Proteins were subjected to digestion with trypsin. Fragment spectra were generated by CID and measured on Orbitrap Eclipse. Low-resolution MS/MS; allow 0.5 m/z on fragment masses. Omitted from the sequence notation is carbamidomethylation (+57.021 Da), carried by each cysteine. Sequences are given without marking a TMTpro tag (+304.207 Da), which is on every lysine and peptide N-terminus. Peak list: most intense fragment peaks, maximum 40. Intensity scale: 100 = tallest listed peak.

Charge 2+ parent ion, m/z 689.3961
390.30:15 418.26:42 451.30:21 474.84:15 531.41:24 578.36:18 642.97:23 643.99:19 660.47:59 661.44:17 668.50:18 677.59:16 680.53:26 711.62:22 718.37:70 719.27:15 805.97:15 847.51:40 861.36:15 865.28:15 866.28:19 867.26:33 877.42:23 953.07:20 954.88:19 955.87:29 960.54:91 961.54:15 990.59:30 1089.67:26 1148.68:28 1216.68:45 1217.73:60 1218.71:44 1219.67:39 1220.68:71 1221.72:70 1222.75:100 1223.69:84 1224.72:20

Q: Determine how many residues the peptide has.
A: Peptide length = 10 residues.

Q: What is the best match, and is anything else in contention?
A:
1. LLEGCLVGGR 0.99

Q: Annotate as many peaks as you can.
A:
a1	390.30
b1	418.26
b2	531.41
b3	660.47
p-18^2	680.53
y7	718.37
y7 isotope	719.27
y8	847.51
b5	877.42
y9	960.54
y9 isotope	961.54
b6	990.59
b7	1089.67